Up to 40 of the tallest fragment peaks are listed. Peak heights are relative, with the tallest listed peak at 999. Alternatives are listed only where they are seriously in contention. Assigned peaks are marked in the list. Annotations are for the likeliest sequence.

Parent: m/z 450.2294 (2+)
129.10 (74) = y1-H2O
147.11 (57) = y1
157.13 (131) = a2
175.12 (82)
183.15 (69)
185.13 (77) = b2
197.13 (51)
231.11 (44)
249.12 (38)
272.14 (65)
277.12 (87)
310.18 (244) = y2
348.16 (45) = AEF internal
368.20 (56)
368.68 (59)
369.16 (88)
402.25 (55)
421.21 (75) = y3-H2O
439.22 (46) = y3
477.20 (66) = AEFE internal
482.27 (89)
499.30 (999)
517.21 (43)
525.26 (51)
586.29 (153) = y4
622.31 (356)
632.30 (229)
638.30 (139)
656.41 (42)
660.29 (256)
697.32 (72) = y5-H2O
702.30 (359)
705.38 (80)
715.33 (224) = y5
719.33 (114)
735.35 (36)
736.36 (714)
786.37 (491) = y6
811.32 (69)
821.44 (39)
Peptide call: IAEFEYK (prob. 99%)
Molecular formula: C43H62N8O13; Calculated monoisotopic mass: 898.4436 Da; Intensity explained: 29%; Backbone bonds with an ion: 6 of 6; Residues the ladder does not order: none

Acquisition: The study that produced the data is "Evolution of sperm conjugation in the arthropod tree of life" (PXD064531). Proteolytic enzyme: trypsin. Instrument | Orbitrap Fusion Lumos.